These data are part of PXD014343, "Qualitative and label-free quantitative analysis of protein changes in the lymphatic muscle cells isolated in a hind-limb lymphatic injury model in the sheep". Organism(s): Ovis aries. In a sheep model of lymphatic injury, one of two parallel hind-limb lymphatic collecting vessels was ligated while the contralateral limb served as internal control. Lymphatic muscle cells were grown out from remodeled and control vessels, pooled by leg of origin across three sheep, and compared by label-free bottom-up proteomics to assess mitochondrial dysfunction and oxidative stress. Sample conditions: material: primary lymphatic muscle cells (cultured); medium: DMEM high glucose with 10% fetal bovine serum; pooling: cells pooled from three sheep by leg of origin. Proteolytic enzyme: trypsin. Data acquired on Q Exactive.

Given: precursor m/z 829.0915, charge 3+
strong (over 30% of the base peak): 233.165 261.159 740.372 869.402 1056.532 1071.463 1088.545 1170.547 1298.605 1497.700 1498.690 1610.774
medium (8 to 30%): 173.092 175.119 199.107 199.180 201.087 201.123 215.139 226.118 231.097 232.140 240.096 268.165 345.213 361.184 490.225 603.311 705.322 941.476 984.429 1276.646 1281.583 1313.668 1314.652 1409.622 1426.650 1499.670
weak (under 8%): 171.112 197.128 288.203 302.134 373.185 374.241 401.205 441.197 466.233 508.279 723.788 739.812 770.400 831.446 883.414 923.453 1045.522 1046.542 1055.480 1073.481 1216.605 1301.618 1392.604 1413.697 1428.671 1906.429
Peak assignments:
y1 +R: 175.119
y2 +G: 232.140
y3 +E: 361.184
y4 +E: 490.225
y5 +L: 603.311
y6 +H: 740.372
y7 +E: 869.402
y8 +D: 984.429
y9 +S: 1071.463
y10 +V: 1170.547
y11 +Q: 1298.605
y12 +Q: 1426.650
y13 +A: 1497.700
y14 +I: 1610.774
y19++: 1056.532
b2 +IF: 261.159
b3 +L: 374.241
y11-NH3: 1281.583
y12-NH3: 1409.622
y12-NH3++: 705.322
a2: 233.165
TA internal: 173.092
LT-H2O internal: 197.128
AE internal: 201.087
LT internal: 215.139
TAE internal: 302.134
TAEV internal: 401.205
y13 isotope: 1498.690
Sequences that fit:
#1 IFLTTAEVIAQQVSDEHLEEGR 0.99
Modified residues: none; Molecular formula: C108H173N29O38; Theoretical neutral mass: 2484.2496 Da; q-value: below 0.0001; Precursor neutral mass: 2484.253 Da